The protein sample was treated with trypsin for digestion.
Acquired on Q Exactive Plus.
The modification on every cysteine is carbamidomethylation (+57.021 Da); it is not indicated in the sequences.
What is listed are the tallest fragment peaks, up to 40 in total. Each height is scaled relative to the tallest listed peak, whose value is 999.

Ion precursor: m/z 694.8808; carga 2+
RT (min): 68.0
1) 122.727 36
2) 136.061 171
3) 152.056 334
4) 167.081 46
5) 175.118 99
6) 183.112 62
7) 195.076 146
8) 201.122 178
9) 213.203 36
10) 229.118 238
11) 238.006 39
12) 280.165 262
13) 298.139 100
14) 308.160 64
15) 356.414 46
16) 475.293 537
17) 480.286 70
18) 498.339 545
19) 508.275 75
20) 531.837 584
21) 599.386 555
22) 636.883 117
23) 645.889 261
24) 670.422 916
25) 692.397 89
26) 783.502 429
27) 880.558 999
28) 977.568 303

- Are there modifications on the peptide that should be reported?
  Yes. On the peptide: phosphorylation on S4.

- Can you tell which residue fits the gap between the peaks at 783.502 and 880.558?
  The spacing comes out at 97.056. That corresponds to proline (P), residue mass 97.053.

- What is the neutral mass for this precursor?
  In daltons, 1387.747, from (m/z − 1.00728) × 2.

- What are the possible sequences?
  LDLS[Phospho]PLATPIIR, confident

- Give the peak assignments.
  y1 at 175.118, a2 at 201.122, b2 at 229.118, y9-H3PO4^2+ at 475.293, y4 at 498.339, b5-H3PO4 at 508.275, y10-H3PO4^2+ at 531.837, y5 at 599.386, precursor-H3PO4^2+ at 645.889, y6 at 670.422, b7-H3PO4 at 692.397, y7 at 783.502, y8 at 880.558

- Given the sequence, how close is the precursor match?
  Theoretical m/z = 694.8811, thus error = -0.4 ppm.